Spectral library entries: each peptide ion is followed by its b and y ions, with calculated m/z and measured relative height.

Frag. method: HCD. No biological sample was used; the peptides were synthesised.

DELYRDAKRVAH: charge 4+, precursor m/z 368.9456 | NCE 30
156.077; 38 = y1 | 227.114; 4 = y2 | 227.810; 15 = y6+++
245.077; 14 = b2 | 305.693; 6 = y5++ | 318.186; 10 = y8+++
326.182; 3 = y3 | 341.211; 36 = y6++ | 372.540; 90 = y9+++
398.725; 6 = y7++ | 410.235; 100 = y10+++ | 453.249; 15 = y11+++
482.283; 6 = y4 | 558.307; 12 = y9++ | 614.849; 3 = y10++
677.325; 3 = b5

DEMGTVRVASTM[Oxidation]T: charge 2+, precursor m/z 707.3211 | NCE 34
120.066; 8 = y1 | 245.077; 100 = b2 | 267.101; 37 = y2
368.149; 10 = y3 | 376.117; 8 = b3 | 395.182; 2 = b7++
433.139; 4 = b4 | 444.716; 1 = b8++ | 455.181; 4 = y4
480.234; 2 = b9++ | 534.186; 3 = b5 | 625.286; 1 = y6
781.387; 9 = y7 | 789.356; 12 = b7 | 880.456; 8 = y8
888.424; 9 = b8 | 959.461; 24 = b9 | 981.503; 5 = y9
1038.525; 19 = y10 | 1046.494; 11 = b10 | 1147.541; 10 = b11
1169.565; 6 = y11

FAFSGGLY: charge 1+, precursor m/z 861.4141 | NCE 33
182.081; 19 = y1 | 219.113; 100 = b2 | 295.165; 25 = y2
352.187; 5 = y3 | 366.181; 40 = b3 | 409.208; 6 = y4
453.213; 14 = b4 | 496.240; 12 = y5 | 510.235; 7 = b5
567.256; 30 = b6 | 643.309; 12 = y6 | 680.340; 13 = b7
714.346; 2 = y7